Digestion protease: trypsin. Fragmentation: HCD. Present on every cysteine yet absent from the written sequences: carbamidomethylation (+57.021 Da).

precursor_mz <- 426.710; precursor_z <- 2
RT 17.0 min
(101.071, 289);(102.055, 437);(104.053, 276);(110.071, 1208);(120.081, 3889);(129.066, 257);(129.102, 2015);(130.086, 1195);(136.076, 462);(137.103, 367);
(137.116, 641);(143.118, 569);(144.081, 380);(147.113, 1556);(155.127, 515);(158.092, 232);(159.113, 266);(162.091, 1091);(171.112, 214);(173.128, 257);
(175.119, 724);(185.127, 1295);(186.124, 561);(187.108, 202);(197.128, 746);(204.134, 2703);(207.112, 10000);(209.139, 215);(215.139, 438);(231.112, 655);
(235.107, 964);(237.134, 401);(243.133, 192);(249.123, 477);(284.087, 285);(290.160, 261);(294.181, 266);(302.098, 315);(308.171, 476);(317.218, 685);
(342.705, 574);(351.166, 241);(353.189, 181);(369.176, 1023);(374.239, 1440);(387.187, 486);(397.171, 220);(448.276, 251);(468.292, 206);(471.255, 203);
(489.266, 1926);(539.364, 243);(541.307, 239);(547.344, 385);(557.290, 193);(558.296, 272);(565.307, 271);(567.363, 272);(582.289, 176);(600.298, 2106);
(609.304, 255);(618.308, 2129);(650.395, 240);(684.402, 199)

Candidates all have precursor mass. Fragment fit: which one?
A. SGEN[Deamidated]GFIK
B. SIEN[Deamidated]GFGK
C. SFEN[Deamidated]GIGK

Result: C, SFEN[Deamidated]GIGK.

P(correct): 99%
Ions assigned:
ion	m/z
immonium E	102.055
immonium F	120.081
y1-18	129.102
y1-17	130.086
internal GI-28	143.118
y1	147.113
internal GI	171.112
y2-18	186.124
y2-17	187.108
y2	204.134
a2	207.112
b2	235.107
internal EN[Deamidated]G-18	284.087
internal EN[Deamidated]G	302.098
y3	317.218
y4	374.239
y5	489.266
y6-18	600.298
y6	618.308